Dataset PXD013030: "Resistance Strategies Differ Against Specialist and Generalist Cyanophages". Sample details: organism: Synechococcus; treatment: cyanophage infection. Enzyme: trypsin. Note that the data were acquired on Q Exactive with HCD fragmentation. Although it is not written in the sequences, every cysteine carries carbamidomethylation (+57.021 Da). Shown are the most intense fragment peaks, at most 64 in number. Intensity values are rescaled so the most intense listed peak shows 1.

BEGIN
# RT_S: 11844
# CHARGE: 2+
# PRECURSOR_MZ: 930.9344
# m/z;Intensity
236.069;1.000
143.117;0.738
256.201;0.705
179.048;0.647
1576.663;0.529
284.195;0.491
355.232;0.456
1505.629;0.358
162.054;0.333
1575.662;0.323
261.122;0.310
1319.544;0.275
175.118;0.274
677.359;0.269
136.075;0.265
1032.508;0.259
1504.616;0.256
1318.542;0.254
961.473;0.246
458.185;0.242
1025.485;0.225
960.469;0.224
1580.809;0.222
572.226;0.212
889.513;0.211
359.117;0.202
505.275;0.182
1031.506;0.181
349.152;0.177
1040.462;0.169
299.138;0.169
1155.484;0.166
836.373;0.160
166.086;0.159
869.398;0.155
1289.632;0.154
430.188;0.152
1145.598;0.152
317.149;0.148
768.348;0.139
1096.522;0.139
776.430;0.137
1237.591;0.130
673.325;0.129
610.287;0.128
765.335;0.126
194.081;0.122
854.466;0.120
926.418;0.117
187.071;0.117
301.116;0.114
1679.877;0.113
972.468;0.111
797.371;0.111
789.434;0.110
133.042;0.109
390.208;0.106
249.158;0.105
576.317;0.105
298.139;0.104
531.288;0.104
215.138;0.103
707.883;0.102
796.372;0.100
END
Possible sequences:
#1 DADGVNPVTGVATLDSLGC [99%]
Molecular formula: C76H125N21O31S
Calculated mass: 1859.8571 Da
Explained intensity: 28%
Ions assigned: [(133.04, "imm(C(cam))"), (179.05, "y1"), (187.07, "b2"), (236.07, "y2"), (349.15, "y3"), (359.12, "b4"), (430.19, "a5"), (458.19, "b5"), (572.23, "b6"), (765.34, "y7"), (768.35, "b8"), (836.37, "y8"), (869.40, "b9"), (926.42, "b10"), (1025.49, "b11"), (1096.52, "b12"), (1289.63, "y13")]